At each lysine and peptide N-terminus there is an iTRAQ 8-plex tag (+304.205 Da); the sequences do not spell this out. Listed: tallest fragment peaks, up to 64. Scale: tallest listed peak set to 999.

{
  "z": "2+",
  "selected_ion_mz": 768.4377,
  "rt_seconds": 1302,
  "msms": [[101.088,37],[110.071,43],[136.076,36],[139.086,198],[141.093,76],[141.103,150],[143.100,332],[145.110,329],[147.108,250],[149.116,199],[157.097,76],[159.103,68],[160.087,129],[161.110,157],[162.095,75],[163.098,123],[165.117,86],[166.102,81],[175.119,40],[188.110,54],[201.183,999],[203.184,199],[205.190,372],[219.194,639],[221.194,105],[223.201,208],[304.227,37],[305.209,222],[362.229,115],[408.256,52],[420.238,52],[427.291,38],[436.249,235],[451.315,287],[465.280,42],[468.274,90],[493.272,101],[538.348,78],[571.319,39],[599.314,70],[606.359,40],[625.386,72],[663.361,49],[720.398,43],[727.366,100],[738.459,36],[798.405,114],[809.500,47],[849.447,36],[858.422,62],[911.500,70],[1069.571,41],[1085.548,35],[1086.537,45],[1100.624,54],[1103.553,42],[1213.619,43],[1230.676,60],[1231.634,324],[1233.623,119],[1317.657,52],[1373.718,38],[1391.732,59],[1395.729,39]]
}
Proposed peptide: MYQALSSK
P(correct): 99%
Alternative assignments: none close
Mods: only the fixed ones
Bonds covered: 7 of 7
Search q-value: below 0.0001
Protein's organism: Acanthochromis polyacanthus
Measured neutral mass: 1534.861 Da
Stretches of unproven order: none
Identified fragments: 451.32 is y1+, 436.25 is b1+, 305.21 is cleaved tag, 798.41 is b4+, 727.37 is b3+, 538.35 is y2+, 625.39 is y3+, 911.50 is b5+, 599.31 is b2+, 1100.62 is y7+, 408.26 is a1+, 809.50 is y5+, 571.32 is a2+, 136.08 is immonium Y, 738.46 is y4+, 1085.55 is b7+

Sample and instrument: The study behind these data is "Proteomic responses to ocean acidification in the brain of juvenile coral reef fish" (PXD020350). The analysed material came from Acanthochromis polyacanthus. Experimental condition: material: whole brain; time: juvenile, 5 weeks old; extract: protein, tryptic peptides, SCX fractionated; mixed channels: control and elevated CO2 (short-term, long-term, inter-generational) for sensitive and tolerant parental phenotypes. The digesting enzyme was trypsin. Instrument of acquisition: Q Exactive HF.